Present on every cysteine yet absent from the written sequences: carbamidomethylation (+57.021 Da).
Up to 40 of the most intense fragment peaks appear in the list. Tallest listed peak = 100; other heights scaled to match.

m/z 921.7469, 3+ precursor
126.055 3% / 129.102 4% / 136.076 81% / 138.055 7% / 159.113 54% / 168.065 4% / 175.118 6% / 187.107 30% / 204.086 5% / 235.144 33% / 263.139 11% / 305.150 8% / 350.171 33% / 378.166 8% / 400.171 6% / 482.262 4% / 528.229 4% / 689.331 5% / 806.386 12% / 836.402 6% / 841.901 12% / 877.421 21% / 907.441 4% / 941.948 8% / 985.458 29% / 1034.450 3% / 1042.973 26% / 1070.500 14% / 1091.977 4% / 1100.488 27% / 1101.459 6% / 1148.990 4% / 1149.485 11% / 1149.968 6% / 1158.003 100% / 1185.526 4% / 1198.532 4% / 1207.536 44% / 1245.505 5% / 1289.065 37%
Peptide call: SVYVDDDSEAAGNRVDYAFNTNANR [very high]
PTMs: none | Molecular formula: C115H171N35O45 | Explained intensity: 91% | Backbone bonds with an ion: 16 of 24 | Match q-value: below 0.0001 | Species: Mus musculus | Measured neutral mass: 2762.219 Da | Stretches of unproven order: S1-V2, G12-V15, N20-N24
Annotation: {"136.076": "Y immonium", "159.113": "a2", "175.118": "y1", "187.107": "b2", "235.144": "int. VY-CO", "263.139": "int. VY", "350.171": "b3", "378.166": "int. YVD", "689.331": "y6", "806.386": "y14(2+)", "836.402": "y7", "841.901": "y15(2+)", "877.421": "y16(2+)", "907.441": "y8", "941.948": "y17(2+)", "985.458": "y18(2+)", "1034.450": "y19-NH3(2+)", "1042.973": "y19(2+)", "1070.500": "y9", "1091.977": "y20-NH3(2+)", "1100.488": "y20(2+)", "1148.990": "y21-H2O(2+)", "1149.485": "y21-NH3(2+)", "1158.003": "y21(2+)", "1185.526": "y10", "1198.532": "y22-H2O(2+)", "1207.536": "y22(2+)", "1289.065": "y23(2+)"}

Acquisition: This sample is of Mus musculus origin. The sample: genotype: wild type; material: forebrain; extract: integral membrane fraction (carbonate-extracted); time: adult. Digestion: trypsin.